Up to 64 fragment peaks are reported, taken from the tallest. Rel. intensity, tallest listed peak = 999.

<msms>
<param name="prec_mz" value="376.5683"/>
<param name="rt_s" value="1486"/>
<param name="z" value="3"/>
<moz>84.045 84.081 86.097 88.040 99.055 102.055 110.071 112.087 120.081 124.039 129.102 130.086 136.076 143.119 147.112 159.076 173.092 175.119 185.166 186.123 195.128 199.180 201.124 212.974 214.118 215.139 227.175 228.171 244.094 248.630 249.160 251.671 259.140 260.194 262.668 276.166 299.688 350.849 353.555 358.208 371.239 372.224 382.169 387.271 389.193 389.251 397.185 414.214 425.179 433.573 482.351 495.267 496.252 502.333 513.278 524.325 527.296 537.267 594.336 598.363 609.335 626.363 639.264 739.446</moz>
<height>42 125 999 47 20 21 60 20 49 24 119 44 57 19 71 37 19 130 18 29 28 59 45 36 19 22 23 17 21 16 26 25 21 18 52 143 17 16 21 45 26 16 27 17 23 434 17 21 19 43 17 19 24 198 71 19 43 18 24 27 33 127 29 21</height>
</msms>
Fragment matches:
175.119,y1
276.166,y2
389.251,y3
195.128,y3²⁺
502.333,y4
251.671,y4²⁺
228.171,b2
513.278,b6
626.363,b7
739.446,b8
259.140,y2-NH3
371.239,y3-H2O
372.224,y3-NH3
186.123,y3-H2O²⁺
495.267,b6-H2O
496.252,b6-NH3
248.630,b6-NH3²⁺
609.335,b7-NH3
598.363,a7
199.180,int(LI-CO)
215.139,int(LT)
227.175,int(LI)
84.081,immonium K-NH3
86.097,immonium L/I
112.087,immonium R-NH3
Matches:
- VKGNGGLILTR (near certain, 98%)
PTMs: none
Theoretical neutral mass: 1126.6822 Da
Explained intensity: 67%
Backbone bonds with an ion: 6 of 10
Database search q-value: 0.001
Measured neutral mass: 1126.683 Da

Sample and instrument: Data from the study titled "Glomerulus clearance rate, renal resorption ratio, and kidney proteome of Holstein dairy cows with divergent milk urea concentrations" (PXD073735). Taxonomy: Bos taurus. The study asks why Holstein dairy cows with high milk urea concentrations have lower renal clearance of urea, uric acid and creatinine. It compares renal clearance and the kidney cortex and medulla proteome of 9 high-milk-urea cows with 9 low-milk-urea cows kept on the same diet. Sample conditions: strain: German Holstein; material: kidney cortex and medulla; medium: total mixed ration, 15% crude protein. Digestion: trypsin. Which instrument? Q Exactive HF.